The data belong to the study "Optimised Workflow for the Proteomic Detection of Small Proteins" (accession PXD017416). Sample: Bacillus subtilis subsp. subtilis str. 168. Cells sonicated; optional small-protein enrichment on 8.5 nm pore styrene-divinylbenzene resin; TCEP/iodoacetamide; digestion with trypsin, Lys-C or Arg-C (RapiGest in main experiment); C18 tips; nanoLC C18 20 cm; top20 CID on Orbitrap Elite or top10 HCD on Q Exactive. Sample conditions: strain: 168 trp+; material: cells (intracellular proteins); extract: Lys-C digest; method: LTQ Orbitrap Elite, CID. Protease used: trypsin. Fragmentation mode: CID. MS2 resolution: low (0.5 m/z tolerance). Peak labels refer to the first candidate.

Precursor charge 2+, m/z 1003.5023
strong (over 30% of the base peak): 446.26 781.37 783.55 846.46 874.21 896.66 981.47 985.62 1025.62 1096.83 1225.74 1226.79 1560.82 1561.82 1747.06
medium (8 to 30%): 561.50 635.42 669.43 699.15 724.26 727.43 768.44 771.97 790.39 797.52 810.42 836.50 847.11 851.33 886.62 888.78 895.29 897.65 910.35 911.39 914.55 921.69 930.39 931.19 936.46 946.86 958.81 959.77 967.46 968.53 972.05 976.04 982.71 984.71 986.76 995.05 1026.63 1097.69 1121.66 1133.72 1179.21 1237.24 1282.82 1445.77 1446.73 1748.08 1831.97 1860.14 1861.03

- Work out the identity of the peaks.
  y3 = 446.26; y4 = 561.50; y5 = 724.26; y6 = 781.37; b8 = 783.55; y14(2+) = 846.46; b16(2+) = 874.21; b9 = 896.66; b9 isotope = 897.65; y7 = 910.35; y16(2+) = 946.86; y8 = 981.47; b10 = 1025.62; b10 isotope = 1026.63; b11 = 1096.83; b11 isotope = 1097.69; b12 = 1225.74; b12 isotope = 1226.79; b13 = 1282.82; b14 = 1445.77; b14 isotope = 1446.73; b15 = 1560.82; b15 isotope = 1561.82; b16 = 1747.06; b16 isotope = 1748.08; a17 = 1831.97; b17 = 1860.14; b17 isotope = 1861.03

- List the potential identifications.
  {"GGAELAQRLEAEGYDWIK": "almost certain, 99%"}